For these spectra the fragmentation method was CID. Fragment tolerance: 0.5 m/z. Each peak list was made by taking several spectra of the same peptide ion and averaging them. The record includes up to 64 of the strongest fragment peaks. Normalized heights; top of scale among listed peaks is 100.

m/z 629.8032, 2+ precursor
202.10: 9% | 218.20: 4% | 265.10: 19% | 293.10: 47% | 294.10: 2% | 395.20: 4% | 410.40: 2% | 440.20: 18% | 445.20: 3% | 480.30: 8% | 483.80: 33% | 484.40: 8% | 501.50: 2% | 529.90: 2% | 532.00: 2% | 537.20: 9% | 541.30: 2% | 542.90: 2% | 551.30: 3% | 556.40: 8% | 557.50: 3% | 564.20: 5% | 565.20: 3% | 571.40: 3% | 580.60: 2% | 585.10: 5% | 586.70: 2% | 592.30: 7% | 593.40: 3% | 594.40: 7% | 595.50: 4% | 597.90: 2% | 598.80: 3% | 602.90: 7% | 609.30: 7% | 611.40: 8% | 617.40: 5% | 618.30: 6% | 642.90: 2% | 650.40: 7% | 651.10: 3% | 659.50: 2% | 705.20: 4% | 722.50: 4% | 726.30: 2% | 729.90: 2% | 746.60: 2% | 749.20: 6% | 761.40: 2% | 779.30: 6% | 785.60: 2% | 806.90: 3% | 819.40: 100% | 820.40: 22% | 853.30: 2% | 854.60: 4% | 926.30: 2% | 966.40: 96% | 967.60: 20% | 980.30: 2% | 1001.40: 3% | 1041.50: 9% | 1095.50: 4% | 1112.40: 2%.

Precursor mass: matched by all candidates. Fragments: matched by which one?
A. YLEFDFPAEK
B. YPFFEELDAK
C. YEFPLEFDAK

Candidate C.

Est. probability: 99%
Annotated peaks:
  218.20 y2
  265.10 a2
  293.10 b2
  410.40 y7^2
  440.20 b3
  480.30 y4
  483.80 y8^2
  537.20 b4
  592.30 y5-NH3
  593.40 y5-NH3 isotope
  609.30 y5
  650.40 b5
  722.50 y6
  779.30 b6
  819.40 y7
  820.40 y7 isotope
  966.40 y8
  967.60 y8 isotope
  1041.50 b8
  1095.50 y9
  1112.40 b9